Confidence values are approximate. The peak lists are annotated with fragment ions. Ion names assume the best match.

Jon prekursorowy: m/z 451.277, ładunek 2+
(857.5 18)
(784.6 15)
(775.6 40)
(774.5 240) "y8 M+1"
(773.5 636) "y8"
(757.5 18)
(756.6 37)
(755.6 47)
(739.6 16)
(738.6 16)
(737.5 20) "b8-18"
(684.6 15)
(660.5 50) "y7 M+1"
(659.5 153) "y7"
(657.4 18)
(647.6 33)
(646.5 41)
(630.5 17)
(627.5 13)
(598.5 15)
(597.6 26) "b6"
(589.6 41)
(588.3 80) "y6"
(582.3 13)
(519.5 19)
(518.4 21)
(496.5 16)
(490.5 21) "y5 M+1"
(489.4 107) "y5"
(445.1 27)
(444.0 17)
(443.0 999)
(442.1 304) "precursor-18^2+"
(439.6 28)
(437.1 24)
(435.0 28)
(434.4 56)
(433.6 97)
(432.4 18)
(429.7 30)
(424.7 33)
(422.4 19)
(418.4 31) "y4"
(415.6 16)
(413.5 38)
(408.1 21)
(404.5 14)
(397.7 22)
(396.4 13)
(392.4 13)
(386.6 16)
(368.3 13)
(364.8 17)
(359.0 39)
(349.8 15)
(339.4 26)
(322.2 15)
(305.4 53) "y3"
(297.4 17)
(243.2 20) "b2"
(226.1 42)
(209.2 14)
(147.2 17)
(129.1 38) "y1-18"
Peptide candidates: {"KNAVALSAK": "very high, 99%"}
Modified residues: none
Elemental formula: C39H72N12O12
Monoisotopic mass: 900.5393 Da
Explained intensity: 45%
Bonds covered: 6 of 8
Precursor neutral mass: 900.539 Da

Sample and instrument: The study's record names Bathymodiolus thermophilus and Bathymodiolus azoricus. Experimental condition: material: gill tissue. Enzyme: trypsin. MS2 resolution: low (0.5 m/z tolerance).